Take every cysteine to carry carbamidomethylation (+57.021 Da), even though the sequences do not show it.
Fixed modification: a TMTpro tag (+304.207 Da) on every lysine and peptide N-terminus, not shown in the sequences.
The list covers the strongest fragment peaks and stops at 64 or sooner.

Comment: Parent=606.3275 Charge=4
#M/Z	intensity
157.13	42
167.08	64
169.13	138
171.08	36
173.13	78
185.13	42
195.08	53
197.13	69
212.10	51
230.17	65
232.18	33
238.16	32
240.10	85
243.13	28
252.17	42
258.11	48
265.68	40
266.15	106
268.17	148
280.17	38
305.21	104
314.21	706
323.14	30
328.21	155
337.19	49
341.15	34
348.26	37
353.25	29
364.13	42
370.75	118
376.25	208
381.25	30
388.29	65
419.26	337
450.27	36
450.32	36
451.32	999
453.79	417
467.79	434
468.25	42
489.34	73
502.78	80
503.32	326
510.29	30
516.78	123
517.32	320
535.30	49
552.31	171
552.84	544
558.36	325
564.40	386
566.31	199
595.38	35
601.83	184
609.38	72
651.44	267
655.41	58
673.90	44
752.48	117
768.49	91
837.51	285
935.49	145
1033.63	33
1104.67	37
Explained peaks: y1 +K at 451.32; y2 +L at 564.40; y3 +S at 651.44; y4 +T at 752.48; b1 +A at 376.25; b2 +L at 489.34; b3-H3PO4 at 558.36; b4-H3PO4 at 655.41; b5-H3PO4 at 768.49; b6-H3PO4 at 935.49; a1 at 348.26; p-H2O⁴⁺ at 601.83; internal-PVA at 268.17; internal-S[+79.9663]PV at 364.13; internal-PVAI at 381.25; internal-PVAIE at 510.29; intact tag at 305.21
Potential peptides: {"ALS[+79.9663]PLS[+79.9663]PVAIEQTSLK": "near certain"}
Mods: phosphorylation on S3 and phosphorylation on S6
Molecular formula: C90[13C]14H180N20[15N]4O36P2
Monoisotopic mass: 2421.2818 Da
Matched intensity: 35%
Neutral mass: 2421.281 Da
Residues the ladder does not order: S3-Q12

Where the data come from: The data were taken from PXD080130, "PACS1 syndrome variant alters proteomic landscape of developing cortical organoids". Origin (species): Homo sapiens. Recorded for this sample: material: cortical organoids. Proteins were cut into peptides with trypsin. These are HCD spectra acquired on Orbitrap Fusion Lumos.